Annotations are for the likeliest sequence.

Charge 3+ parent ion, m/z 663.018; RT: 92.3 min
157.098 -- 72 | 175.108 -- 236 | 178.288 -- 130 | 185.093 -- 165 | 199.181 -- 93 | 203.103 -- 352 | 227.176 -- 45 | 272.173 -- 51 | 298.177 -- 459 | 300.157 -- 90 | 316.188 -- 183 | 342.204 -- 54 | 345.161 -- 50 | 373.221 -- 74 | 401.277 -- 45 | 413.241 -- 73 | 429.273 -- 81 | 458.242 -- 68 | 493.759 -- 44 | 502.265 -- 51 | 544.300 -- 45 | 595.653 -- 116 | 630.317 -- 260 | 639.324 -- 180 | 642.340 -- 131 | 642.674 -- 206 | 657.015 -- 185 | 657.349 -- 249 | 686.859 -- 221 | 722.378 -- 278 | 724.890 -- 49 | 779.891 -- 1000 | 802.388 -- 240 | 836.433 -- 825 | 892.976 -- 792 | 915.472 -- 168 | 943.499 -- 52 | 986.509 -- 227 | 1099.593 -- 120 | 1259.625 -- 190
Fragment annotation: 779.891 y13^2, 836.433 y14^2, 892.976 y15^2, 298.177 b3-18, 203.103 b2, 722.378 y12^2, 630.317 y10^2, 657.349 precursor-17^3, 802.388 y6, 175.108 a2, 986.509 y8, 686.859 y11^2, 1259.625 y10, 657.015 precursor-18^3, 316.188 b3, 639.324 y5, 915.472 y7, 185.093 b2-18, 1099.593 y9, 595.653 y15^3, 199.181 internal LL-28, 300.157 internal LDA, 429.273 b4, 373.221 y3, 413.241 internal LLDA, 458.242 y7^2, 342.204 internal LLD, 943.499 y16^2, 272.173 y2, 502.265 y4, 345.161 internal AIC[Carbamidomethyl], 227.176 internal LL, 544.300 b5, 401.277 a4, 493.759 y8^2
Proposed peptides: {"TTLLDAIC[Carbamidomethyl]LALYHETPR": "99%"}
Chemical formula: C88H143N23O27S | Monoisotopic mass: 1986.0244 Da | Explained intensity: 93% | From protein: Nuclease SbcCD subunit C (sbcC, P13458) | Location: 44-60 | Species: Escherichia coli | Order not shown by the fragments: P16-R17

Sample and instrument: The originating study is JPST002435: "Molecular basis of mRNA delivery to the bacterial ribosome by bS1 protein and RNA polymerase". The sample under study is from Escherichia coli. Recorded for this sample: fraction: peptide SEC fraction 8. Digest: trypsin. The peptide ions were fragmented by HCD; the mass spectrometer was Orbitrap Fusion Lumos.